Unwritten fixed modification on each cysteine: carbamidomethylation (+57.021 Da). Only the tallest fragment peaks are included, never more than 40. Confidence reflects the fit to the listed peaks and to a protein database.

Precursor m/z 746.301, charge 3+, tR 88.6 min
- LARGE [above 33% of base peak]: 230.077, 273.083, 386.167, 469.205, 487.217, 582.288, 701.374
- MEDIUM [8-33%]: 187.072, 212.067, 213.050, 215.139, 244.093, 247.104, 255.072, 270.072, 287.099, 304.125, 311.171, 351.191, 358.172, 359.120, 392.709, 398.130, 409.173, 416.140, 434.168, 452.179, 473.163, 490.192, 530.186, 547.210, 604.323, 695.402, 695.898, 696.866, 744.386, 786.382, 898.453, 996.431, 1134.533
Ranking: {"(+43.01)-DNLTLWTSDQQDDDGGEGNN": "90%"}
Formula: C88H129N27O42; Calculated monoisotopic mass: 2235.8788 Da; Explained intensity: 64%; Neutral mass: 2235.881 Da
Fragment assignments: 187.072 int(GE); 215.139 int(LT); 230.077 y2-NH3; 244.093 int(DQ); 247.104 y2; 255.072 b2-H2O; 273.083 b2; 287.099 y3-NH3; 304.125 y3; 358.172 a3; 359.120 int(QDD); 386.167 b3; 416.140 y4-NH3; 469.205 b4-H2O; 473.163 y5-NH3; 487.217 b4; 490.192 y5; 530.186 y6-NH3; 547.210 y6; 582.288 b5-H2O; 786.382 b6

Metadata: In terms of species, the sample is from Homo sapiens. The study assesses the reproducibility of HAMMOC (hydroxy acid modified metal oxide chromatography) phosphopeptide enrichment combined with single-shot label-free LC-MS/MS. Tryptic digests of the colorectal cancer cell line HCT116 (500 µg peptide input) were enriched in replicate and each enrichment was injected twice. Recorded for this sample: strain: HCT116; material: cultured cells; health: colorectal cancer; extract: HAMMOC TiO2 phosphopeptide enrichment; method: single-shot label-free LC-MS/MS, Q Exactive; peptide input: 500 µg. For these spectra the fragmentation method was HCD.